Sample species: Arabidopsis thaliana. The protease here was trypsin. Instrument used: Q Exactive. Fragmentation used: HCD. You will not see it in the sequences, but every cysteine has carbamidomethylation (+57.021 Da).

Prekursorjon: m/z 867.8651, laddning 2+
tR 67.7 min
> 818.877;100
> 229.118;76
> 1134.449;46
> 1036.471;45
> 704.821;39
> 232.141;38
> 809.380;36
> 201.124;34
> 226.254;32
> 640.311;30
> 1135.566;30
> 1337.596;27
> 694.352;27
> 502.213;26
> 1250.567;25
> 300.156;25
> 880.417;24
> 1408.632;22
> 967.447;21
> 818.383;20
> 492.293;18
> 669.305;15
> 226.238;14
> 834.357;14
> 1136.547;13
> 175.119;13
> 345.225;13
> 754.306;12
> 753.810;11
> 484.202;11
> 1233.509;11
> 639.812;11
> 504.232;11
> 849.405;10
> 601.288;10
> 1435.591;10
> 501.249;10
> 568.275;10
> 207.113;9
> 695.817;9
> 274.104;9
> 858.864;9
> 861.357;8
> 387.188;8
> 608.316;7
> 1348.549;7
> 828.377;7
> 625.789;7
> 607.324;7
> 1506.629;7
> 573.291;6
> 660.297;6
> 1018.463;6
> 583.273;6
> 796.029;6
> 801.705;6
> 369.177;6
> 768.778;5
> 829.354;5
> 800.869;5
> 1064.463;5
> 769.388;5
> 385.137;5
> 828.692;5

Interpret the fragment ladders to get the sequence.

From precursor m/z 867.8651 and charge 2+, the neutral mass comes to 1733.716 Da.

The y ions, taken from the C-terminus, build up from water plus a proton (19.018):
y1 175.119: +156.101 = R
y2 232.141: +57.022 = G
y3 345.225: +113.084 = L/I
y4 492.293: +147.068 = F
y5 607.324: +115.031 = D
y6 694.352: +87.028 = S
y7 809.380: +115.028 = D
y8 880.417: +71.037 = A
y9 967.447: +87.030 = S
y10 1134.449: +167.002 = S(+79.97)
y11 1233.509: +99.060 = V
y12 1348.549: +115.040 = D
From the final y ion to the full peptide (MH+): 386.17 = residues left unassigned

The b ladder begins at 1.007 (a proton) and is read from the N-terminus:
b2 229.118: +228.111 = a gap, perhaps D + L/I, or E + V, or M + P
b3 300.156: +71.038 = A
b4 387.188: +87.032 = S
b5 502.213: +115.025 = D
b6 601.288: +99.075 = V

These singly charged ions give only part of the sequence: {228.111}ASDVS(ph)SADSDFLGR. Mass does not tell L from I, so L stands for either.

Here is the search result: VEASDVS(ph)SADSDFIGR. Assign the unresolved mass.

228.111: VE, 228.111 by calculation
The peptide's calculated mass is 1733.715 Da.

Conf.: 0.95
Fragment matches: 175.119 (y_1) | 201.124 (a_2) | 229.118 (b_2) | 232.141 (y_2) | 274.104 (internal ASD) | 300.156 (b_3) | 345.225 (y_3) | 369.177 (b_4-H2O) | 387.188 (b_4) | 484.202 (b_5-H2O) | 492.293 (y_4) | 502.213 (b_5) | 568.275 (y_11-H3PO4++) | 573.291 (a_6) | 583.273 (b_6-H2O) | 601.288 (b_6) | 607.324 (y_5) | 625.789 (y_12-H3PO4++) | 669.305 (y_13-H3PO4++) | 694.352 (y_6) | 704.821 (y_14-H3PO4++) | 753.810 (y_14++) | 754.306 (y_14++ 13C) | 809.380 (y_7) | 818.877 (precursor-H3PO4++) | 828.377 (b_9-H3PO4) | 858.864 (precursor-H2O++) | 880.417 (y_8) | 967.447 (y_9) | 1036.471 (y_10-H3PO4) | 1134.449 (y_10) | 1233.509 (y_11) | 1250.567 (y_12-H3PO4) | 1337.596 (y_13-H3PO4) | 1348.549 (y_12) | 1408.632 (y_14-H3PO4)